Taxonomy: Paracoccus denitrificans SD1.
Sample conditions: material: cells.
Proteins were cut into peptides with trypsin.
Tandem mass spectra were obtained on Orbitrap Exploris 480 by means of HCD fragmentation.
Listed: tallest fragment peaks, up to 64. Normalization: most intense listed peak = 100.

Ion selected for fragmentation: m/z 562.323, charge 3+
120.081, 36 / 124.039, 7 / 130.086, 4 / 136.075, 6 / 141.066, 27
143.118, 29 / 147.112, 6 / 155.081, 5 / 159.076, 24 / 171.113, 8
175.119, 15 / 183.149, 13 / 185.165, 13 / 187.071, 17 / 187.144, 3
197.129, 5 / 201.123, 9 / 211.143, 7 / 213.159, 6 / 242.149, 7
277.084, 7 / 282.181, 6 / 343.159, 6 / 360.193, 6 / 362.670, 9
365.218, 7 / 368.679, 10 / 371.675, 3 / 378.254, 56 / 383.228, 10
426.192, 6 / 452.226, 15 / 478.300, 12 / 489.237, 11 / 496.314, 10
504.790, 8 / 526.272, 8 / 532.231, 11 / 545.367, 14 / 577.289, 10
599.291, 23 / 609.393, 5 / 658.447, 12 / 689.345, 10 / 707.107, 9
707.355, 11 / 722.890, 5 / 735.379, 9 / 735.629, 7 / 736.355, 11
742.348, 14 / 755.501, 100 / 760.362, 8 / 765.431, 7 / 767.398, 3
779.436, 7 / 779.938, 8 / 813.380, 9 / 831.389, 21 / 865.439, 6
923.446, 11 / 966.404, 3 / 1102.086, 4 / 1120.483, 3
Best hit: IVM[Oxidation]EPSSAVPLATILK
ID confidence: near certain, 99%
Modifications: oxidation on M3; Calculated mass: 1683.9481 Da; Intensity explained: 40%; Cleavages seen: 9 of 15; Protein: beta-hydroxyaspartate dehydratase (bhcB, A1B8Z2); Location: 273-288; Species: Paracoccus denitrificans; Measured neutral mass: 1683.947 Da; Stretches of unproven order: I1-V2, P5-A8, A12-T13
Peaks accounted for:
- 130.086: y1-NH3+
- 147.112: y1+
- 185.165: a2+
- 187.144: y3++
- 213.159: b2+
- 282.181: int(PLA)
- 343.159: int(PSSA)
- 360.193: b3+
- 378.254: y7++
- 383.228: int(PLAT)
- 489.237: b4+
- 496.314: int(PLATI)
- 545.367: y5+
- 609.393: int(PLATIL)
- 658.447: y6+
- 742.348: b7-H2O+
- 755.501: y7+
- 813.380: b8-H2O+
- 831.389: b8+